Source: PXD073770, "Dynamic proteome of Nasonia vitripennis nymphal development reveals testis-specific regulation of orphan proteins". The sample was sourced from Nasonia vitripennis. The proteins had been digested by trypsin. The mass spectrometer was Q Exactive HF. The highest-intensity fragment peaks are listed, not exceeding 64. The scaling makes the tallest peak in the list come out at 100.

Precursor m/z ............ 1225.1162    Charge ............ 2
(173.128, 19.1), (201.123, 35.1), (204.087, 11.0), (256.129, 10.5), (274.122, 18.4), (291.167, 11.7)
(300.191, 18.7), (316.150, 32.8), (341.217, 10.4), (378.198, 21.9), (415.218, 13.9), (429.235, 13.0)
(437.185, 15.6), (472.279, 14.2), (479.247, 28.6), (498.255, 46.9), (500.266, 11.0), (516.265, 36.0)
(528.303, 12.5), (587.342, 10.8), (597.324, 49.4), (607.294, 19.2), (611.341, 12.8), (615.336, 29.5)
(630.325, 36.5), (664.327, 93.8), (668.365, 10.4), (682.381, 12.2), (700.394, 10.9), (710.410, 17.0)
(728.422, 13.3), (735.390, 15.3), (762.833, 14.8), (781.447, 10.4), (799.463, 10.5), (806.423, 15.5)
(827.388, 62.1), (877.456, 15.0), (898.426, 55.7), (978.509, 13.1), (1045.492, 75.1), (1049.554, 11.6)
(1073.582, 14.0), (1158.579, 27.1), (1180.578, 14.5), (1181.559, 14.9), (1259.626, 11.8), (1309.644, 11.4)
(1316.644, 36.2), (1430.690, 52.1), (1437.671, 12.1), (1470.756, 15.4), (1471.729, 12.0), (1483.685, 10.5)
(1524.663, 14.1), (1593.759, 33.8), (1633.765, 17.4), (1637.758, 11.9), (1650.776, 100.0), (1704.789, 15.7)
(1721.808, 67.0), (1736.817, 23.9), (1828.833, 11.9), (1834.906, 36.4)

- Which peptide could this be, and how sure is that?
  {"SIVTDVLAGYNGTIFAYGQTSSGK": "near certain"}

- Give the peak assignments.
  1650.78 [y16], 664.33 [y7], 1045.49 [y10], 1721.81 [y17], 827.39 [y8], 898.43 [y9], 1430.69 [y14], 597.32 [b6-H2O], 498.26 [b5-H2O], 630.33 [y12++], 1834.91 [y18], 1316.64 [y13], 516.27 [b5], 201.12 [b2], 1593.76 [y15], 316.15 [internal VTD], 615.34 [b6], 479.25 [y5], 1158.58 [y11], 378.20 [y4], 173.13 [a2], 300.19 [b3], 1633.77 [y16-NH3], 710.41 [b7-H2O], 1704.79 [y17-NH3], 415.22 [internal VTDV], 728.42 [b7], 429.24 [internal IVTD], 1259.63 [y12], 291.17 [y3], 587.34 [a6], 799.46 [b8], 781.45 [b8-H2O], 341.22 [internal VLAG]